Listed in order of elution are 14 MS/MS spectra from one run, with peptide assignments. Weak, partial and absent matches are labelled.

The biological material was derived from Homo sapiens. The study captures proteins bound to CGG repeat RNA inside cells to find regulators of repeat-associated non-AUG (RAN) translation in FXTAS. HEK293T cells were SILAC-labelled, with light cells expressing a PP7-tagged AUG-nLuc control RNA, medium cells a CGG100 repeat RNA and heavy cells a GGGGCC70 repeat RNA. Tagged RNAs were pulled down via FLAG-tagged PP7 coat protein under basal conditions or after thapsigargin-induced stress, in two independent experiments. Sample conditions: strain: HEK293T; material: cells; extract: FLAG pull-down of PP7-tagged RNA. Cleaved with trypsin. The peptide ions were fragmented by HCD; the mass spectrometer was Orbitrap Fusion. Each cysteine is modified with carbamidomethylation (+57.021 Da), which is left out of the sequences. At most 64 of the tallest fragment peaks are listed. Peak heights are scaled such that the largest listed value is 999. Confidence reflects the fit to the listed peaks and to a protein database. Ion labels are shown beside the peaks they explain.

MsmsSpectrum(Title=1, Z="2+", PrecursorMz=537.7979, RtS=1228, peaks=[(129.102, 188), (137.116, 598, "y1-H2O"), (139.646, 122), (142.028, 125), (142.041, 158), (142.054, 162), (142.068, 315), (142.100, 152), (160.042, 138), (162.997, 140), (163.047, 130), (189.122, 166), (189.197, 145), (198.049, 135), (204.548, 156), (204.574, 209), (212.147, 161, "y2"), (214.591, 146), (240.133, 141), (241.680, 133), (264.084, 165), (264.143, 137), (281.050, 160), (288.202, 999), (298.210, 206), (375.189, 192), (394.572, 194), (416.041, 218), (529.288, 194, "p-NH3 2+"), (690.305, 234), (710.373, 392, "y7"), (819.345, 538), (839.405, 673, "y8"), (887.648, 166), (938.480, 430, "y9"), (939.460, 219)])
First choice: K(+8)VEGAQNQGK(+8)
Conf.: 0.80
Not ruled out: none close

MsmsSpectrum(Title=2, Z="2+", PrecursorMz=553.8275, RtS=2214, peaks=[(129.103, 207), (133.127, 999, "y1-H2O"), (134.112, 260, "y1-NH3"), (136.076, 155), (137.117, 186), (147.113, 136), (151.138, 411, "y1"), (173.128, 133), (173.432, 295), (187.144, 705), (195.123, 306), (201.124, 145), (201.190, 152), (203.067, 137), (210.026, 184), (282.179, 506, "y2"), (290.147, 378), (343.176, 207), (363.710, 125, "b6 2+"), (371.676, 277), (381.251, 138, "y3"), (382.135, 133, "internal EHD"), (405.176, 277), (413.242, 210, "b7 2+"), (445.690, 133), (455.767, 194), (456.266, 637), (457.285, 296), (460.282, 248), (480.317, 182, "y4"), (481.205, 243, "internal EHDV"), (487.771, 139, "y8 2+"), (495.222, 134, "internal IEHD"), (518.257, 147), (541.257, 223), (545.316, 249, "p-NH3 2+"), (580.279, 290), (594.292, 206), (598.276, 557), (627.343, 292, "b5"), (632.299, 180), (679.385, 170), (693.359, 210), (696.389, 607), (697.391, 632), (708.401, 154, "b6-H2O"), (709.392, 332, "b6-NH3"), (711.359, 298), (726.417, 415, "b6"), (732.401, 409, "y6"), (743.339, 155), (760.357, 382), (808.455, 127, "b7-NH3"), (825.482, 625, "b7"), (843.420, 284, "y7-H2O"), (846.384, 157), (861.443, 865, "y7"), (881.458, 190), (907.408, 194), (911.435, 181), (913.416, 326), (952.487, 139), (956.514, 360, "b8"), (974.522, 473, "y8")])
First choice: K(+4)IEHDVVMK(+4)
Conf.: 0.99
Not ruled out: none close

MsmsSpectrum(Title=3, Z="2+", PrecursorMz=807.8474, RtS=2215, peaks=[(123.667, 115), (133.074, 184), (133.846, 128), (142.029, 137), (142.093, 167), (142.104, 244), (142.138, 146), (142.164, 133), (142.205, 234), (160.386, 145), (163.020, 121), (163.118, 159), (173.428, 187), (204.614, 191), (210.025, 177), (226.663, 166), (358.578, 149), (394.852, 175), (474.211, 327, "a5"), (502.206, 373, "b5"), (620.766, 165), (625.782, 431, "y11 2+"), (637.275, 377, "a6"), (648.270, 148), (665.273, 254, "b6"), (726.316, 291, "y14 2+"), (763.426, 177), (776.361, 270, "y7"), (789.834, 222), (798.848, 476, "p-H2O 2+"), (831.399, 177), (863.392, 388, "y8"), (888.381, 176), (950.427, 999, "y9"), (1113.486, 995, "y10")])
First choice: YGGSHYSSSGYSNSR(+6)
Conf.: 0.90
Not ruled out: none close

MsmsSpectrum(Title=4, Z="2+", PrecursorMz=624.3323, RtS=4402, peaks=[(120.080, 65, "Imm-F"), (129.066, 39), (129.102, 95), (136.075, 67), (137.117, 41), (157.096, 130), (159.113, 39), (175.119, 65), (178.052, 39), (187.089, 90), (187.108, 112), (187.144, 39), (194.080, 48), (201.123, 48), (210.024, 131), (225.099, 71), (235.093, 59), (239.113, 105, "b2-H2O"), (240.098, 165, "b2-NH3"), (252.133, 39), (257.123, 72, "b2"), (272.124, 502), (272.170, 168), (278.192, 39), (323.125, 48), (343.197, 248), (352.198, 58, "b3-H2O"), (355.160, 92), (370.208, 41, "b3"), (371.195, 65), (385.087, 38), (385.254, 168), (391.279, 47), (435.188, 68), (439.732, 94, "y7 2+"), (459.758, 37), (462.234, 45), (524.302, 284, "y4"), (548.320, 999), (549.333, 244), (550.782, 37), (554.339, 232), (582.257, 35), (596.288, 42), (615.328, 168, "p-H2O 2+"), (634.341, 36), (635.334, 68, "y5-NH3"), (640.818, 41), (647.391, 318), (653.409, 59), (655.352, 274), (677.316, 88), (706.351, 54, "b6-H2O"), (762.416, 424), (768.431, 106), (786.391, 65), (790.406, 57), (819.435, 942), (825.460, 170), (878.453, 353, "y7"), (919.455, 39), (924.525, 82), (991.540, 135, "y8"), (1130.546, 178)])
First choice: QQLPEQPFEK(+4)
Conf.: 0.55
Not ruled out: none close

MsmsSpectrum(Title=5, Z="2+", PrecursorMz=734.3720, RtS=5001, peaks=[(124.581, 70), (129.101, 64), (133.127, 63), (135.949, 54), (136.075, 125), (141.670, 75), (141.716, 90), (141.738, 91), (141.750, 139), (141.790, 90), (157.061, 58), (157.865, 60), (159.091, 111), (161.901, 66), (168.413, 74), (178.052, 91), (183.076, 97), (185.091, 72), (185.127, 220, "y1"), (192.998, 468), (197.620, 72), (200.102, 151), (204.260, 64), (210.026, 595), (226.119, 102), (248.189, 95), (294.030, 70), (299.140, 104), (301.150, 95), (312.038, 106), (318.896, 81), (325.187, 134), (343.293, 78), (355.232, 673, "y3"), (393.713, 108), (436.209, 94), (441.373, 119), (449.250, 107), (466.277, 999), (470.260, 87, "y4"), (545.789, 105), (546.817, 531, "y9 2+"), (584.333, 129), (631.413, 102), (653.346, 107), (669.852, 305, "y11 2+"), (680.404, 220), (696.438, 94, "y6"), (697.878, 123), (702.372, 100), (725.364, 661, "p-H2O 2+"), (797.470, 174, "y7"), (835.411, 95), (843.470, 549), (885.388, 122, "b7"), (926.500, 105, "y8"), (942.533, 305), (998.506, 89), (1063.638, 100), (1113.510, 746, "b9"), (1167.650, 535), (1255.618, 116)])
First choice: EMDR(+10)ETLIDVAR(+10)
Conf.: 0.99
Not ruled out: none close

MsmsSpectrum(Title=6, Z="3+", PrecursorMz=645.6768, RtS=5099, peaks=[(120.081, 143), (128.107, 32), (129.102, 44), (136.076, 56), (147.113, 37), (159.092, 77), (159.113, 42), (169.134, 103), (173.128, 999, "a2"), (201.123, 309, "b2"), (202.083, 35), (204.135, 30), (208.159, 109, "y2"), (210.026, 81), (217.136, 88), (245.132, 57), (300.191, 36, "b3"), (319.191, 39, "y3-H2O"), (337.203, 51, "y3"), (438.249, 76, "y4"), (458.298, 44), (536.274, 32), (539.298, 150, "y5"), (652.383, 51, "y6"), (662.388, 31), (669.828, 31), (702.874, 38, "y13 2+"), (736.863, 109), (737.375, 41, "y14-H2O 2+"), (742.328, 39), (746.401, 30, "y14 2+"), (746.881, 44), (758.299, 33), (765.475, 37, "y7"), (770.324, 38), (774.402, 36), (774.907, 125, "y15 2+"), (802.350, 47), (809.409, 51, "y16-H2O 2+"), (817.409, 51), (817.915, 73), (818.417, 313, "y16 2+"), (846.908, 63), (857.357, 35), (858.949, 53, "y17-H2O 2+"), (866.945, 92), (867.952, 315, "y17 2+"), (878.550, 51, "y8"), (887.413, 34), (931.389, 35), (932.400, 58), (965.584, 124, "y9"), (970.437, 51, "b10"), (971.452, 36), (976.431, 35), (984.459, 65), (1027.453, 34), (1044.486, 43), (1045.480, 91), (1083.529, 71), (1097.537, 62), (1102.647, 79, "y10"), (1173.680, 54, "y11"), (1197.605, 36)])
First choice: TVVSGSCAAHSLLITTEGK(+4)
Conf.: 0.99
Not ruled out: none close

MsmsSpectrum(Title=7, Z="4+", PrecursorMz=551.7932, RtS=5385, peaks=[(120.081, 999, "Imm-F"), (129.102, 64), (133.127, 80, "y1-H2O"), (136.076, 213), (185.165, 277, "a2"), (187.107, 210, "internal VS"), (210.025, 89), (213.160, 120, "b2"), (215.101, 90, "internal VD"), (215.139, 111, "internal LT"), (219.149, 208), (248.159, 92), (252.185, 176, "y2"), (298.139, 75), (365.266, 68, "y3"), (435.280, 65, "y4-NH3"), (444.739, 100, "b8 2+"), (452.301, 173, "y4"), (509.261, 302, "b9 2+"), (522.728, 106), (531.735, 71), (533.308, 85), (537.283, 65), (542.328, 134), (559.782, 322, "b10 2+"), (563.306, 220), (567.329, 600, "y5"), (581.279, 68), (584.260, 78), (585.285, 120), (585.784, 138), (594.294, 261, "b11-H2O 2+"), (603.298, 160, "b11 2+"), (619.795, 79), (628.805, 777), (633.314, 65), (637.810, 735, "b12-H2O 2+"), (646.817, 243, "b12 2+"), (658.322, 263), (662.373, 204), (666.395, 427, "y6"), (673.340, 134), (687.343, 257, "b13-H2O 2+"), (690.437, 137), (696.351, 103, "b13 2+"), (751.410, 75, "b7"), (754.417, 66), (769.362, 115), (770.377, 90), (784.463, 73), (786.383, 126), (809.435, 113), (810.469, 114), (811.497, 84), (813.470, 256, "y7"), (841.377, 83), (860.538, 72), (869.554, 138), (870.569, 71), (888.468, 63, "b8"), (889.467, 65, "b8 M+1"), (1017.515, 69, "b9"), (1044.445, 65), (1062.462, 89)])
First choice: LVSNHSLHETSSVFVDSLTK(+4)
Conf.: 0.99
Not ruled out: none close

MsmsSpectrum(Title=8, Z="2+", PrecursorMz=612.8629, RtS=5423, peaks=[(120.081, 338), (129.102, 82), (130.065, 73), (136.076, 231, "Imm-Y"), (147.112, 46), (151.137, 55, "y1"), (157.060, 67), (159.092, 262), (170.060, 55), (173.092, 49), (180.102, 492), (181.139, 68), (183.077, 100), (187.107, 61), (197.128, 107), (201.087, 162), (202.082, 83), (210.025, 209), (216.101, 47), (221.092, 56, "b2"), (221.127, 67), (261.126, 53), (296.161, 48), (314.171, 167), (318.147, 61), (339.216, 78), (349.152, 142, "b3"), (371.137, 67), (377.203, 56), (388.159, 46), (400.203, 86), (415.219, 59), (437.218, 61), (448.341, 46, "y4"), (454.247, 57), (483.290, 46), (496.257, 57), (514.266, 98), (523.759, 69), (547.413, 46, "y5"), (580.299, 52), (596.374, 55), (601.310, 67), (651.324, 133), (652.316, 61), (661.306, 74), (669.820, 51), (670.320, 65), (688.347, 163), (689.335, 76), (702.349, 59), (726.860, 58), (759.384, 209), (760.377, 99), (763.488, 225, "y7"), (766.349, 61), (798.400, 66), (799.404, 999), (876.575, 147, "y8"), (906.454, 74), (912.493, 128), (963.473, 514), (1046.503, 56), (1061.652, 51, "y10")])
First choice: YGQISEVVVVK(+4)
Conf.: 0.80
Not ruled out: none close

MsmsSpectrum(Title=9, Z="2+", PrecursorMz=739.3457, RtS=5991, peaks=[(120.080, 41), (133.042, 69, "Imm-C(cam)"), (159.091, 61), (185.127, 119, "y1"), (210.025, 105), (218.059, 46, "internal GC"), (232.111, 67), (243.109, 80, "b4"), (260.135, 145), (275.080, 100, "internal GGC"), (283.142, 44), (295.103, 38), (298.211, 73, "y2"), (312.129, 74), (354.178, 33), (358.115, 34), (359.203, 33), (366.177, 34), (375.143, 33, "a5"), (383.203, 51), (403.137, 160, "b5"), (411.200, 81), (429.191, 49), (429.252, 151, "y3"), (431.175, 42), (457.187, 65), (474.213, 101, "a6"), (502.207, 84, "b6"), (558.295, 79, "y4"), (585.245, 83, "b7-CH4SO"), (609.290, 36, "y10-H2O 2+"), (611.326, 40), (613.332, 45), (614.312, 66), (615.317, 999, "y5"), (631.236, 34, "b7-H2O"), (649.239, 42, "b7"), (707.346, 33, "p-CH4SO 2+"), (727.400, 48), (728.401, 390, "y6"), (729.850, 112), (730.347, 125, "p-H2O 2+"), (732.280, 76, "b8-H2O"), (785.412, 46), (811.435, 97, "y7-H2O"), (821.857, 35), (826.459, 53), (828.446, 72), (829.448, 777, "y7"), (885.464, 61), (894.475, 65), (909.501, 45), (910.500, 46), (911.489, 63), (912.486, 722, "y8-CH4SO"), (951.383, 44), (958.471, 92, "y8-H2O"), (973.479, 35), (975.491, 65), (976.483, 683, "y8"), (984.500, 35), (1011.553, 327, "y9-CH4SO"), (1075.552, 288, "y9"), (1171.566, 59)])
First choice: AGGGCVM(ox)TIGEMLR(+10)
Conf.: 0.99
Not ruled out: none close

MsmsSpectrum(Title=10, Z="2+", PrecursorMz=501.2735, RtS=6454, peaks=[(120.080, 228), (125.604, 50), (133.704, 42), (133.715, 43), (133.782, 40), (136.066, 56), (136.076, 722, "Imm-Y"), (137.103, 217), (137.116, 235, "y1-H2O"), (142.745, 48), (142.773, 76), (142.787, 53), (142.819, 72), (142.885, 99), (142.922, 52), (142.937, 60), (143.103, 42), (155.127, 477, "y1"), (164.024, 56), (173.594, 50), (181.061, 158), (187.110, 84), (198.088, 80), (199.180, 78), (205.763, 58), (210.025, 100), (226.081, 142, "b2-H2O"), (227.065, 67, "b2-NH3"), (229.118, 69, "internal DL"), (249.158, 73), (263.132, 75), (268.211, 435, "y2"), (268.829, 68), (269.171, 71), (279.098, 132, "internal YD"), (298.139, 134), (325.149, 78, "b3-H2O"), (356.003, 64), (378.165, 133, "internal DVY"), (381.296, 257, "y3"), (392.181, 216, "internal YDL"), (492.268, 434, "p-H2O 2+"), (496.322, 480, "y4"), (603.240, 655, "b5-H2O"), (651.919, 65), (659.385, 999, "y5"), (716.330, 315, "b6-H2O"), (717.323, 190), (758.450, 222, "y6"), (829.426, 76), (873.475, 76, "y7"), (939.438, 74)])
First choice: QDVYDLLK(+8)
Conf.: 0.99
Not ruled out: none close

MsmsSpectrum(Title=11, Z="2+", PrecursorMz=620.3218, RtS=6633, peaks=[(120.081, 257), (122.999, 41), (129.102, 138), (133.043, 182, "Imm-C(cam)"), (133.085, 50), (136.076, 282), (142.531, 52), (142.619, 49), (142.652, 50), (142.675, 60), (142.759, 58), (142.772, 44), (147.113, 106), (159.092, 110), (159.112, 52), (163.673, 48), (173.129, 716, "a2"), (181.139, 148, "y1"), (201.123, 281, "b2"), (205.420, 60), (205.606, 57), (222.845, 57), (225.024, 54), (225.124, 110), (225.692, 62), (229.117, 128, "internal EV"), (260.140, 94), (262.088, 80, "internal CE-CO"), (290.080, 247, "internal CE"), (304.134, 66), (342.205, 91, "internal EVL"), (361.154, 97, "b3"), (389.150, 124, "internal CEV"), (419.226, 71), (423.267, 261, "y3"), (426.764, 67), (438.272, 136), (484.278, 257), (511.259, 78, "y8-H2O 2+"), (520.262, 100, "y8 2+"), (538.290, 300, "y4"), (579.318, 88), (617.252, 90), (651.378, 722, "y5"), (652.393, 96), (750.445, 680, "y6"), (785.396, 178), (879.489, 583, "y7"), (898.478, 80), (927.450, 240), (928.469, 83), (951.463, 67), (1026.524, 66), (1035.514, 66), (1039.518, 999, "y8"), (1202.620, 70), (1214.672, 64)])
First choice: SICEVLDLER(+6)
Conf.: 0.99
Not ruled out: none close

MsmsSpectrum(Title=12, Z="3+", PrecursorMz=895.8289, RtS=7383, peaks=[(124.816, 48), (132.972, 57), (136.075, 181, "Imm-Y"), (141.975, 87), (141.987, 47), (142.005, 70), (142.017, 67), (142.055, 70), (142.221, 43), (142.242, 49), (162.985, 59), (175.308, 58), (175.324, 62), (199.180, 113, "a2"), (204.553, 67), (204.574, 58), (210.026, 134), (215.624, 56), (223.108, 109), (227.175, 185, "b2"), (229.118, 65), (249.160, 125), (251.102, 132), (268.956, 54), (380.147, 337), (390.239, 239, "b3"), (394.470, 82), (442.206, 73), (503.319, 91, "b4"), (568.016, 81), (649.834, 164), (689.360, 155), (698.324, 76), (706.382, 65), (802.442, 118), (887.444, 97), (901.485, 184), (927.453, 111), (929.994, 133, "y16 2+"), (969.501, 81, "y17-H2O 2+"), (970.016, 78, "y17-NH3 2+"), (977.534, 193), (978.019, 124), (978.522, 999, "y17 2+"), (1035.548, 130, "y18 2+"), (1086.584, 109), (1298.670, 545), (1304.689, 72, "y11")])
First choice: LLYILNPPETQVEK(+8)EQITGQIDK(+8)
Conf.: 0.90
Not ruled out: none close

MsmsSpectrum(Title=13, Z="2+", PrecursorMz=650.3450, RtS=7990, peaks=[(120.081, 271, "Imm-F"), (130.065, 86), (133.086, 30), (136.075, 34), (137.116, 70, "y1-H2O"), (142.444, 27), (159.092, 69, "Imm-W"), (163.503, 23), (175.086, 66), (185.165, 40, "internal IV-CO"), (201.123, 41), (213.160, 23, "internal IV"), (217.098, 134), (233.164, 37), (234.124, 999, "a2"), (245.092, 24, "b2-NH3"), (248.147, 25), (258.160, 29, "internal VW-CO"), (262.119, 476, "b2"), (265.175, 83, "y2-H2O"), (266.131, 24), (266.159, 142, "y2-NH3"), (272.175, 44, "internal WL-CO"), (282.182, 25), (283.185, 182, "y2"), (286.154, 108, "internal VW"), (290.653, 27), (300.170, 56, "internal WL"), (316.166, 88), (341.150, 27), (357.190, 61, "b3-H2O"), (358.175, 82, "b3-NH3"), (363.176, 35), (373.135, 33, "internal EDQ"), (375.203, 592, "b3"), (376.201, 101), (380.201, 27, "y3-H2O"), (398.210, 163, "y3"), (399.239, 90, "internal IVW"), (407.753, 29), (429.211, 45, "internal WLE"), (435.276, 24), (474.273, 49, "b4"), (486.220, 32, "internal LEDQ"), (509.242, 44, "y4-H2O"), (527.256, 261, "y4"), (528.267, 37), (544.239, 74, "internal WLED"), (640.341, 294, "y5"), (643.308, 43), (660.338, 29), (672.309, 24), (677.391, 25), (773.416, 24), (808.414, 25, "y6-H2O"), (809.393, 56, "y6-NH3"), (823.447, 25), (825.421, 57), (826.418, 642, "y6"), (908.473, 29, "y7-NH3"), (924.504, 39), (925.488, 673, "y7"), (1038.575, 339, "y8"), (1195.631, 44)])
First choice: NFIVWLEDQK(+8)
Conf.: 0.99
Not ruled out: none close

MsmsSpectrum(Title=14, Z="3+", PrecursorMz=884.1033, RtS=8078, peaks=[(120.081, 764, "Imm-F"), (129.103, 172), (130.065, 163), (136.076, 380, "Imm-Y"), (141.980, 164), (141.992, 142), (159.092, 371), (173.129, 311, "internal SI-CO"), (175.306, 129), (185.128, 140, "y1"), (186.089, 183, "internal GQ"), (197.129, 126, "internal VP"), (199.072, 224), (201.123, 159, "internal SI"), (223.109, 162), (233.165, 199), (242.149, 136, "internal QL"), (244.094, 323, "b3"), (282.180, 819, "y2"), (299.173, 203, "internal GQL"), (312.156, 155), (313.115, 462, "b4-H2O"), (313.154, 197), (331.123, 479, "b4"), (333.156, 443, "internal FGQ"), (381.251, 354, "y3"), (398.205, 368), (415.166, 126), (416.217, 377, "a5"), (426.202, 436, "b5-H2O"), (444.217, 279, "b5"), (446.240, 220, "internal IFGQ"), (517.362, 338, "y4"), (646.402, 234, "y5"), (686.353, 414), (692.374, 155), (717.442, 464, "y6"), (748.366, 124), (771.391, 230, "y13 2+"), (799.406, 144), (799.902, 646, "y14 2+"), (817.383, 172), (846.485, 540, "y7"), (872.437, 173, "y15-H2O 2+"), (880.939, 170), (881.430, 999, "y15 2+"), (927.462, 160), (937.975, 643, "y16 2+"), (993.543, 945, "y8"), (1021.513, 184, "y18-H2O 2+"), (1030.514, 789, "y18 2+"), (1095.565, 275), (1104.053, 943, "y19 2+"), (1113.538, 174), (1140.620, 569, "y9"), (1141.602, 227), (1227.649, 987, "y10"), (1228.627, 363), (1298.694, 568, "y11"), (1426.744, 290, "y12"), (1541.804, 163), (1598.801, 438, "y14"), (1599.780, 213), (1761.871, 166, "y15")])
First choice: GGESIFGQLYGDQASFFEAEK(+8)VPR(+10)
Conf.: 0.99
Not ruled out: none close